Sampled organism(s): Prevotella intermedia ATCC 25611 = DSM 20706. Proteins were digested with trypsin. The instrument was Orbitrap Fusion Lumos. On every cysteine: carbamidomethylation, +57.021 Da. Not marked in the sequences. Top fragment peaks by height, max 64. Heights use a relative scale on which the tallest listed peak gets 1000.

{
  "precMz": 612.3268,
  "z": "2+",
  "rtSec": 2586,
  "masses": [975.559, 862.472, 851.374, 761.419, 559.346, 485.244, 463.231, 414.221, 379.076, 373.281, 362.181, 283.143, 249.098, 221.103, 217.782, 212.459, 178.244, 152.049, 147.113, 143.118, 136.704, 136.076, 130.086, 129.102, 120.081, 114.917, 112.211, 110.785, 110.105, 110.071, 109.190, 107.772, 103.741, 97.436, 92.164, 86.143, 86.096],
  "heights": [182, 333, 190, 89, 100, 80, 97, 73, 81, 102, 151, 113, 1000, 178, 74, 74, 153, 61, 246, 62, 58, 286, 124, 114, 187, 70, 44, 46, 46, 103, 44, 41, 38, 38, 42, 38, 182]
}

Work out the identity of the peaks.
86.096,imm. L/I
110.071,imm. H
129.102,y1-18
130.086,y1-17
147.113,y1
221.103,a2
249.098,b2
362.181,b3
373.281,y3
463.231,b4
559.346,y5
761.419,y7
851.374,b8
862.472,y8
975.559,y9

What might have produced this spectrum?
{"(pyro)-QHITAMADLIK": "99%"}